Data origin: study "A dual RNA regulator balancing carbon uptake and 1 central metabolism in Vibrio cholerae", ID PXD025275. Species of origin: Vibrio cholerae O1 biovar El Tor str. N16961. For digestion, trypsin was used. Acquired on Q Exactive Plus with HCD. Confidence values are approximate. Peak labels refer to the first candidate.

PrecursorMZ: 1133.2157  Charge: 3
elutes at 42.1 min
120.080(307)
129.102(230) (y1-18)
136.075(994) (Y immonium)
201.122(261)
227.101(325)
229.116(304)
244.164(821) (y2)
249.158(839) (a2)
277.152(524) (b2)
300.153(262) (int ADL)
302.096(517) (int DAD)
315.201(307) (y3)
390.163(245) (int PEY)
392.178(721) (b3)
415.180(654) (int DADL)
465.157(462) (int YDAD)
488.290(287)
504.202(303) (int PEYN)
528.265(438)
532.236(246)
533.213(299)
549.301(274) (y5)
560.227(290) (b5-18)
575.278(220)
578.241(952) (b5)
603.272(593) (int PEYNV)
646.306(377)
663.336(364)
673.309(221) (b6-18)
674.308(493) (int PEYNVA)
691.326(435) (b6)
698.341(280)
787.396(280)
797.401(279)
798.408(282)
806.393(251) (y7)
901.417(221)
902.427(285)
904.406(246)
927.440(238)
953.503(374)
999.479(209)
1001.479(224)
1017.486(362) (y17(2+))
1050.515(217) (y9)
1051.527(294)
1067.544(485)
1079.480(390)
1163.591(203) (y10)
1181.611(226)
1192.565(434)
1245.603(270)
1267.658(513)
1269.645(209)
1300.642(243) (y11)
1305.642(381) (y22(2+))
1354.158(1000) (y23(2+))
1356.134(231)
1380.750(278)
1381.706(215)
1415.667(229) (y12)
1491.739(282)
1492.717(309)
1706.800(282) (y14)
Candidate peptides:
* LYDADLPEYNVAIDVYQDHLMIQEYAAPK, probability 0.90
Modifications: none
Molecular formula: C155H229N35O49S
Calculated monoisotopic mass: 3396.6224 Da
Precursor error: +0.8 ppm
Share of listed intensity explained: 56%
Cleavages seen: 15 of 28
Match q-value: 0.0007
Protein's organism: Vibrio cholerae
Precursor neutral mass: 3396.625 Da
Residues whose order the peaks leave open: L1-Y2, A4-D5, E8-A12, I13-V15, Y16-Q17, M21-I22, Q23-E24, Y25-A26, P28-K29